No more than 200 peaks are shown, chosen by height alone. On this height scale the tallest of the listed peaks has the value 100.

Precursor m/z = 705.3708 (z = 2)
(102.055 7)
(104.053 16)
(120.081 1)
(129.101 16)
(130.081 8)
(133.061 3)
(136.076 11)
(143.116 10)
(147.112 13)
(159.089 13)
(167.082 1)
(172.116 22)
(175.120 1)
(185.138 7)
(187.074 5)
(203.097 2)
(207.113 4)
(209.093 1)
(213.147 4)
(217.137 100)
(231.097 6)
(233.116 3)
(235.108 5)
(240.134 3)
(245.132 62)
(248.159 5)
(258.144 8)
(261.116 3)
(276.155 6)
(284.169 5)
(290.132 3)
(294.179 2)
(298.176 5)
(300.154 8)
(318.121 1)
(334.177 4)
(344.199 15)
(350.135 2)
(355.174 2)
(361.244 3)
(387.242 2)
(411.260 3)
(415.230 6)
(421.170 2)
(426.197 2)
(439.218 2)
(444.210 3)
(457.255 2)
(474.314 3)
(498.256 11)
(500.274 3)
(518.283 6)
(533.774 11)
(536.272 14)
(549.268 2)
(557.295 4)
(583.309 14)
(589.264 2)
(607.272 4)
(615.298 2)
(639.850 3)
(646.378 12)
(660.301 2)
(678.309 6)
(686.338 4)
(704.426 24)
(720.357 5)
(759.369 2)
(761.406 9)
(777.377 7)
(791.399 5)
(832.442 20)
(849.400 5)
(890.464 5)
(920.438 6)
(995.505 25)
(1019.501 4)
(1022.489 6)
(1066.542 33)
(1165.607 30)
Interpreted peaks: 102.055 imm(E), 104.053 imm(M), 129.101 y1-H2O, 136.076 imm(Y), 147.112 y1, 207.113 int. AY-CO, 217.137 a2, 235.108 int. AY, 245.132 b2, 258.144 y2-H2O, 276.155 y2, 334.177 int. VAY, 344.199 b3, 350.135 int. YAD, 421.170 int. AYAD, 444.210 int. ADKE, 498.256 y8(2+), 500.274 y4-H2O, 518.283 y4, 533.774 y9(2+), 583.309 y10(2+), 639.850 y11(2+), 646.378 y5, 761.406 y6, 832.442 y7, 995.505 y8, 1066.542 y9, 1165.607 y10
Assignment: MIVAYADKELEK (0.99)
Elemental formula: C63H104N14O20S; Mass error: -0.1 ppm; Backbone bonds with an ion: 10 of 11; Protein match: Prosaposin (PSAP, O13035); Position in protein: 408-419

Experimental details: Sample: Gallus gallus. Experimental condition: strain: specific-pathogen-free White Leghorn; material: spleen; time: 4 days post-infection. Digestion enzyme: trypsin. Data acquired on Q Exactive.